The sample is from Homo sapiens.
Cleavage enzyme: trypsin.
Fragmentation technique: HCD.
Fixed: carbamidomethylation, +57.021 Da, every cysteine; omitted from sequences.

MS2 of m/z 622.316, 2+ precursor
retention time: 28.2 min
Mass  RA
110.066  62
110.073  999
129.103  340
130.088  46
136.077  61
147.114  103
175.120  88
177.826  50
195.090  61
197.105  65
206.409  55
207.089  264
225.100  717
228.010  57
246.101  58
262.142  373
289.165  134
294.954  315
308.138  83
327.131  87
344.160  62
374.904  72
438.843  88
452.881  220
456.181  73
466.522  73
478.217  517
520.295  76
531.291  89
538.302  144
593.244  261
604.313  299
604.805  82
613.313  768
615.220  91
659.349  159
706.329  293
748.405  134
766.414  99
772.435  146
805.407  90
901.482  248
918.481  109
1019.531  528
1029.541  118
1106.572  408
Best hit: HSTIVLDTN(deam)DK
Certainty: firm, 99%
Mods: deamidation on N9
Formula: C52H86N14O21
Monoisotopic mass: 1242.6092 Da
Bond coverage: 9 of 10
Protein: Rho GTPase-activating protein 12 (ARHGAP12, Q8IWW6)
Location: 422-432
Neutral mass: 1242.617 Da
What each peak is:
147.114,y1
262.142,y2
478.217,y4
593.244,y5
706.329,y6
805.407,y7
918.481,y8
1019.531,y9
1106.572,y10
225.100,b2
538.302,b5
766.414,b7
129.103,y1-H2O
130.088,y1-NH3
207.089,b2-H2O
308.138,b3-H2O
520.295,b5-H2O
748.405,b7-H2O
197.105,a2
613.313,precursor-H2O^2
110.073,imm H